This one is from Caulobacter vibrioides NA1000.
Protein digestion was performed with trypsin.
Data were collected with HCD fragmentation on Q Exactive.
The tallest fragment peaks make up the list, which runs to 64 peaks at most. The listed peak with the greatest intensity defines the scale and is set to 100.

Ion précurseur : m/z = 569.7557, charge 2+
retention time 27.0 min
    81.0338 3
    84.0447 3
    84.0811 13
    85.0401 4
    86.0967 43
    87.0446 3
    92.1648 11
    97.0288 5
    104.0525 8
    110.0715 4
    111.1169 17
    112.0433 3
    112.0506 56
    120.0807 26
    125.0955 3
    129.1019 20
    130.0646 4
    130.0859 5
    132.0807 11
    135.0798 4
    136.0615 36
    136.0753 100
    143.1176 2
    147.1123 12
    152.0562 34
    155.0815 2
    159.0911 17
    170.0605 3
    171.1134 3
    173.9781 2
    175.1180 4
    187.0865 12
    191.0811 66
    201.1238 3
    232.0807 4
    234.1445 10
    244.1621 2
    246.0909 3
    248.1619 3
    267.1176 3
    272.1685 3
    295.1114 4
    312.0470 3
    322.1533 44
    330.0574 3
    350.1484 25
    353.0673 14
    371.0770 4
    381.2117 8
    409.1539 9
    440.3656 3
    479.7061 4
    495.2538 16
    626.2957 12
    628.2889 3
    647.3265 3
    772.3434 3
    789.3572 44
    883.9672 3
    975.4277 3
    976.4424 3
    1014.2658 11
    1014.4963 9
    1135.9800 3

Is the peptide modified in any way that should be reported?
Nope.

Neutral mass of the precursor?
1137.497 Da, i.e. (m/z − 1.00728) × 2.

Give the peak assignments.
84.0811	immonium K-NH3
104.0525	immonium M
120.0807	immonium F
129.1019	y1-H2O
130.0859	y1-NH3
136.0753	immonium Y
147.1123	y1
159.0911	immonium W
234.1445	y2
246.0909	internal MN
267.1176	internal YM-CO
295.1114	internal YM
322.1533	a2
350.1484	b2
381.2117	y3
409.1539	internal YMN
479.7061	y7-NH3^2+
495.2538	y4
626.2957	y5
789.3572	y6
975.4277	y7

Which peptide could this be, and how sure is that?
{"YWYMNFSK": 0.99}

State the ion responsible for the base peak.
m/z 136.0753 is immonium Y: the immonium ion of tyrosine.

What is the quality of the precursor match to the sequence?
Calc. m/z 569.7550, error +1.3 ppm.

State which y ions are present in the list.
y1, y2, y3, y4, y5, y6 and y7.